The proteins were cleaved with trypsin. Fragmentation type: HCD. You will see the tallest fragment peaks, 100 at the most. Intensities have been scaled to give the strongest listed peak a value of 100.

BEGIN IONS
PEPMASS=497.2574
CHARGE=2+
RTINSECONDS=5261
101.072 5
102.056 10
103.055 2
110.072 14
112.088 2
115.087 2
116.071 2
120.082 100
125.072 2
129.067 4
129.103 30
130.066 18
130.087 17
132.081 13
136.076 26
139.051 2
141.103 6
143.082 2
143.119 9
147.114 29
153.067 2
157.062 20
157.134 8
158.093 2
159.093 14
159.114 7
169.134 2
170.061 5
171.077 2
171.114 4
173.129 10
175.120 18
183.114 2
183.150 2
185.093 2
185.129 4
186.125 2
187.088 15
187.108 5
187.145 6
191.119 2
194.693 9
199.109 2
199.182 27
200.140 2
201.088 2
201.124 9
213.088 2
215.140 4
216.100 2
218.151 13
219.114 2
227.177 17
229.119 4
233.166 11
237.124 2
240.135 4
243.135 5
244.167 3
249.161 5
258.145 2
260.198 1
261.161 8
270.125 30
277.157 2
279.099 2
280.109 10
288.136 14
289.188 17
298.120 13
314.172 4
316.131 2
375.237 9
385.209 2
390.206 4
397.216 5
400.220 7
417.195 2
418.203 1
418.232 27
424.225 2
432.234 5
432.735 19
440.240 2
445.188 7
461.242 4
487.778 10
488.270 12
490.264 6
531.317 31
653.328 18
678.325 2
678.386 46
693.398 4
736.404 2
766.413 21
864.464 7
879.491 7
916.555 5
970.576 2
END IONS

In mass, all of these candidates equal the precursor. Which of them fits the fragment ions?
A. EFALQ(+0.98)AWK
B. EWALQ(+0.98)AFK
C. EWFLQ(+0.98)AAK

Candidate C. Ion types: b and y; matched: 4 for A, 5 for B and 9 for C.

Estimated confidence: 99%
Fragment assignments: a1 102.056, AA-28 internal 115.087, imm(F) 120.082, y1-18 129.103, y1-17 130.087, AA internal 143.082, y1 147.114, imm(W) 159.093, y2-18 200.140, Q(+0.98)A internal 201.088, y2-17 201.124, LQ(+0.98)-28 internal 215.140, y2 218.151, FL-28 internal 233.166, LQ(+0.98) internal 243.135, FL internal 261.161, a2 288.136, y3 289.188, b2-18 298.120, LQ(+0.98)A internal 314.172, b2 316.131, LQ(+0.98)AA internal 385.209, FLQ(+0.98) internal 390.206, y4-18 400.220, y4 418.232, y7-17(2+) 424.225, y7(2+) 432.735, b3-18 445.188, FLQ(+0.98)A internal 461.242, y5 531.317, y6 678.386, y7 864.464